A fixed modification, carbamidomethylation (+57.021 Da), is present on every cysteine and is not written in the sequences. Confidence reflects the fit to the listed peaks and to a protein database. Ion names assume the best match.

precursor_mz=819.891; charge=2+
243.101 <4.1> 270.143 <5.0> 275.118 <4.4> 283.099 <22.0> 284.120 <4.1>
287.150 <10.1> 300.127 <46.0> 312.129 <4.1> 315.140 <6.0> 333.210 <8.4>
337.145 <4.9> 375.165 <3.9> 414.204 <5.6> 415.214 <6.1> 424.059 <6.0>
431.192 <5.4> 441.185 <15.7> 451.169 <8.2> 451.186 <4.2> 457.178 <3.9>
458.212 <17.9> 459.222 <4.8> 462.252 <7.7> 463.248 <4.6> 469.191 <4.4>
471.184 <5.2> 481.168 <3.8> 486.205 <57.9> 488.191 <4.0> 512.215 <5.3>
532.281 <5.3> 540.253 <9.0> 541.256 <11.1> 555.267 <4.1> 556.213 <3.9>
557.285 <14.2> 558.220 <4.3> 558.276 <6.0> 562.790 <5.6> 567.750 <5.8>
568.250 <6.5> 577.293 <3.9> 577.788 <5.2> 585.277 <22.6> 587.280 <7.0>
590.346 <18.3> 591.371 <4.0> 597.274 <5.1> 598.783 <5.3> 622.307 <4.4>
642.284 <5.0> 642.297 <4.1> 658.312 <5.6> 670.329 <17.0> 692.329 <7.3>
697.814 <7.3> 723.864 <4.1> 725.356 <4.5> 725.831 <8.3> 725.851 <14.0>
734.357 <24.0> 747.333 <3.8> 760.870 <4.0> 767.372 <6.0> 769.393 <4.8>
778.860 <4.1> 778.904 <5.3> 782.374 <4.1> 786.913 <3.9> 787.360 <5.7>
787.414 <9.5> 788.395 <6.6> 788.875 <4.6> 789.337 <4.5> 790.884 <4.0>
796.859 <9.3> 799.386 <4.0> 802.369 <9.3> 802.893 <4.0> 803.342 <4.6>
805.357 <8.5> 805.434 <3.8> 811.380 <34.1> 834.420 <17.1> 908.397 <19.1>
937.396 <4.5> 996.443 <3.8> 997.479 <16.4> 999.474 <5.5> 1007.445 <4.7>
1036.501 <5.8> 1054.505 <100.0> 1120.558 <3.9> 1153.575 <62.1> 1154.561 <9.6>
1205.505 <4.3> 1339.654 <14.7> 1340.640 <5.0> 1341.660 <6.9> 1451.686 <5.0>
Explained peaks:
283.10 → b3-NH3
300.13 → b3
333.21 → y3
458.21 → a4
462.25 → y4
469.19 → b4-NH3
486.21 → b4
557.29 → a5
568.25 → b5-NH3
577.29 → y10^2
585.28 → b5
590.35 → y5
642.30 → b6
670.33 → y11^2
725.36 → y12-H2O^2
725.85 → y12-NH3^2
734.36 → y12^2
782.37 → y13-H2O^2
787.36 → b7-H2O
805.36 → b7
811.38 → precursor-NH3^2
834.42 → y7
997.48 → y8
1036.50 → y9-H2O
1054.51 → y9
1153.58 → y10
1339.65 → y11
Sequence: GNQWVGYEDKESVK
P(correct): 99%
Modifications: none
Calculated monoisotopic mass: 1637.7686 Da
Intensity explained: 57%
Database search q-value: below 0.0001
Protein match: Chitinase-3-like protein 1 (Chi3l1, Q61362)
Location: 331-344
Measured neutral mass: 1637.767 Da

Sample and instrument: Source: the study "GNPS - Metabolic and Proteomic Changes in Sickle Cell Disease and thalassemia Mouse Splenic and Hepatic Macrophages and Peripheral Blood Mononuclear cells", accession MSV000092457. The sample is from Mus musculus. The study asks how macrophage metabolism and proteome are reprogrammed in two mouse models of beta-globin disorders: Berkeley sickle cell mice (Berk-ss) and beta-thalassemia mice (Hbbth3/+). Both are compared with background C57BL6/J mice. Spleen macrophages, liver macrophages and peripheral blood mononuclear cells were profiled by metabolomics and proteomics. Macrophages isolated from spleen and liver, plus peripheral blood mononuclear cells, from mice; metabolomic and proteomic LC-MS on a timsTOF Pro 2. Sample conditions: material: spleen macrophages; health: beta-thalassemia; genotype: Hbbth3/+ (heterozygous beta1/beta2 globin deletion). Digested with trypsin. Source instrument: timsTOF Pro 2.